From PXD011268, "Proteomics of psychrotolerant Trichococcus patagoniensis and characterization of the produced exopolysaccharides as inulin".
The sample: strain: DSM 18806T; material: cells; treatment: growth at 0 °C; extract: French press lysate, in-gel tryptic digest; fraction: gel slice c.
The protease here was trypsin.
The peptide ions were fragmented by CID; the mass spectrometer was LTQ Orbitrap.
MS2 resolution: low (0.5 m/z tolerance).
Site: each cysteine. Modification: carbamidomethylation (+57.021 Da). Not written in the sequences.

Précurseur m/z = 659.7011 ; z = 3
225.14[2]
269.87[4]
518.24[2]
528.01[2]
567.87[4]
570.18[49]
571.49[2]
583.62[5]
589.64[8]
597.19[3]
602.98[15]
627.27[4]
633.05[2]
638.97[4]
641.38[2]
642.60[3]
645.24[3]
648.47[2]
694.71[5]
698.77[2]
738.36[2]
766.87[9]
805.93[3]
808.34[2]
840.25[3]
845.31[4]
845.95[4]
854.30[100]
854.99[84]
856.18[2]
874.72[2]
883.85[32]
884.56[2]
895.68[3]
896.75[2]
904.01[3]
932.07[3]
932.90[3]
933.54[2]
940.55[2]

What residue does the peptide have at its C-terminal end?
Lysine, written K.

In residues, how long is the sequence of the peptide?
Length: 19 residues.

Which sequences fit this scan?
LGVPTIIHEQNSVAGVTNK (confident, 99%)

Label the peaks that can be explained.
{"y6": 589.64, "y12^2": 642.60, "y16^2": 854.30, "y16^3": 570.18, "b7": 694.71}